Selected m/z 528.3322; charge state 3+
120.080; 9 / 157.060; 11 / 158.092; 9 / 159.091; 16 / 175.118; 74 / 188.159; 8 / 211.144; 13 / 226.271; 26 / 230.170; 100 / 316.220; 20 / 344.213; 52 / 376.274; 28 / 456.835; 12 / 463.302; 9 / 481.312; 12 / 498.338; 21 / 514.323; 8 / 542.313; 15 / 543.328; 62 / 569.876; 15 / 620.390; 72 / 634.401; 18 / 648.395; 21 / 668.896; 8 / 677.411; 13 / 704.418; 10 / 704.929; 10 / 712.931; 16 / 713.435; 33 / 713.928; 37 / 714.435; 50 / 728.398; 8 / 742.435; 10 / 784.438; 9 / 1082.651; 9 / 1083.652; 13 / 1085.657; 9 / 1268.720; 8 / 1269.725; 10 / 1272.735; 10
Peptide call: (tmt)-NPTWK(tmt)PLIR, 0.99
Share of listed intensity explained: 57%; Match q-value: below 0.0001; Species: Homo sapiens; Order taken from the database: P2-T3, P6-L7
Assignments:
158.09 → y1-NH3
159.09 → W immonium
175.12 → y1
211.14 → int(PL)
230.17 → tag ion
316.22 → a1
344.21 → b1
481.31 → y4-NH3
498.34 → y4
514.32 → a3
542.31 → b3
543.33 → b5++
620.39 → y8++
648.40 → b7++
728.40 → b4
1085.66 → b5

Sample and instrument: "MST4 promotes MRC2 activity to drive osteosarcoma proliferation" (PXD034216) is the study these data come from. Sample source (organism): Homo sapiens. Recorded for this sample: strain: SaOS-2; material: osteosarcoma cells; tmt mix: MST4 overexpression and empty vector control, three replicates each. enzyme=trypsin. Instrument: Orbitrap Fusion, HCD.